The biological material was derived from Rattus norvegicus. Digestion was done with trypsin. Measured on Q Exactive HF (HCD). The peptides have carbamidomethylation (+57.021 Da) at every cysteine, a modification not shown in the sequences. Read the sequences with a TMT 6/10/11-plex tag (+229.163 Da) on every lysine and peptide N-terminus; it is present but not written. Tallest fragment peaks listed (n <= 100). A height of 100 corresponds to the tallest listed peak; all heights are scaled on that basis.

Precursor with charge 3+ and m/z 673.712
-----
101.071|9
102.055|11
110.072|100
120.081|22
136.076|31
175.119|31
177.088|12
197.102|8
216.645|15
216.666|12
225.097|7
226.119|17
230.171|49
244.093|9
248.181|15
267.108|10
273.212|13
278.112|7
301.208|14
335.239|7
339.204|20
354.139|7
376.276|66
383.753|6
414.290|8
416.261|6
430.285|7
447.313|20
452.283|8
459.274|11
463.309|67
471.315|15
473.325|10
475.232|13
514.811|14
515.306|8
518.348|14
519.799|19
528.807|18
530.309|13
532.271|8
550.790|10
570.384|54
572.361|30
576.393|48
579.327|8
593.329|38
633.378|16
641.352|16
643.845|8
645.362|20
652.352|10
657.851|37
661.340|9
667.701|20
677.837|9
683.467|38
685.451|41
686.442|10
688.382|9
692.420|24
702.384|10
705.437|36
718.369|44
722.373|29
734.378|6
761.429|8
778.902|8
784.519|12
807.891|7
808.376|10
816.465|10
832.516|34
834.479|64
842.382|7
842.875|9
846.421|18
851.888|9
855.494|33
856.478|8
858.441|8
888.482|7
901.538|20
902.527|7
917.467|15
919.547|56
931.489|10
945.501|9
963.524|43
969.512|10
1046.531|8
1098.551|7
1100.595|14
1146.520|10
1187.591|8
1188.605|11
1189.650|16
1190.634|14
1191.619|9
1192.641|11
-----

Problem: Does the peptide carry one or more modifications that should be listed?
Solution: No, none.

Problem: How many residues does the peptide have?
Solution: The peptide is 13 residues long.

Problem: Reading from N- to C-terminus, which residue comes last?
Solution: Lysine (K)

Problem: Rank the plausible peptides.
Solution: TQLLFSHEEELSK
Conf.: secure

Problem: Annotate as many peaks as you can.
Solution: 376.28 -> y1, 463.31 -> y2, 576.39 -> y3, 705.44 -> y4, 834.48 -> y5, 963.52 -> y6, 550.79 -> y7++, 459.27 -> b2, 572.36 -> b3, 685.45 -> b4, 832.52 -> b5, 919.55 -> b6, 528.81 -> b7++, 593.33 -> b8++, 657.85 -> b9++, 722.37 -> b10++, 816.47 -> y5-H2O, 945.50 -> y6-H2O, 901.54 -> b6-H2O, 902.53 -> b6-NH3, 519.80 -> b7-H2O++, 667.70 -> precursor-H2O+++, 197.10 -> int SH-CO, 225.10 -> int SH, 267.11 -> int HE, 354.14 -> int SHE, 101.07 -> Imm-Q, 102.06 -> Imm-E, 110.07 -> Imm-H, 120.08 -> Imm-F, 230.17 -> intact tag
Another precursor seems to contribute: AIGVLTSGGDAQGMNAAVR (3+), giving 175.12 -> y1, 414.29 -> b2, 416.26 -> y4, 471.32 -> b3, 530.31 -> y5, 570.38 -> b4, 683.47 -> b5, 718.37 -> y7, 784.52 -> b6, 846.42 -> y8, 917.47 -> y9